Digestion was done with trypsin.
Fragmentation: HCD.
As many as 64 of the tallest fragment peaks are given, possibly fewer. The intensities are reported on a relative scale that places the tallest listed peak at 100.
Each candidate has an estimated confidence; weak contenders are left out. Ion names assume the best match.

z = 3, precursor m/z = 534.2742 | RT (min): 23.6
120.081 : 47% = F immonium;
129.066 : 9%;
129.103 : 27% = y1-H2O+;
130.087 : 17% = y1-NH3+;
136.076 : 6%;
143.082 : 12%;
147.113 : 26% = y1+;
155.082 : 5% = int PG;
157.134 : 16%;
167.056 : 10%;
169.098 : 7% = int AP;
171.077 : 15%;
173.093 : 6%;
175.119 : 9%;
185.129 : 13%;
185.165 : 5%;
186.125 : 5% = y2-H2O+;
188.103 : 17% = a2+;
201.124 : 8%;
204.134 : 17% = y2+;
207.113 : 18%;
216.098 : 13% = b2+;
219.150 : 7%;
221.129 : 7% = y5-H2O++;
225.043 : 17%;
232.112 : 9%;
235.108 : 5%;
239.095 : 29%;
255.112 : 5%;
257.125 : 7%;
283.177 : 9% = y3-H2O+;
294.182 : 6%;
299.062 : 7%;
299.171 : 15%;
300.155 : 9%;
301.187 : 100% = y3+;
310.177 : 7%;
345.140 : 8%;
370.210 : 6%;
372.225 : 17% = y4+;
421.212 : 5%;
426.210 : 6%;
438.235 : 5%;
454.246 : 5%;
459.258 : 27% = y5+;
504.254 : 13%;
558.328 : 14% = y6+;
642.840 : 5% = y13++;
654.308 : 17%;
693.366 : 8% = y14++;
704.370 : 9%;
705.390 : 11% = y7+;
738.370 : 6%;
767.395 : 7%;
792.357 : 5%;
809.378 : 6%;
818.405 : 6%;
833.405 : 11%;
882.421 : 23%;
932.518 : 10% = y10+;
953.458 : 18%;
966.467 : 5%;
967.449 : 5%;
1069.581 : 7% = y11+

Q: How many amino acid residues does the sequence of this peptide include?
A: Residues: 16.

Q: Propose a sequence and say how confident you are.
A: NTTSQHGGLFVSAPGK
Certainty: very strong, 99%

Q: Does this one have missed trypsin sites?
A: Missed sites: 0.

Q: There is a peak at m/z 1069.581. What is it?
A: You are looking at y11+ at m/z 1069.581, which corresponds to the last 11 residues (HGGLFVSAPGK), charge 1+.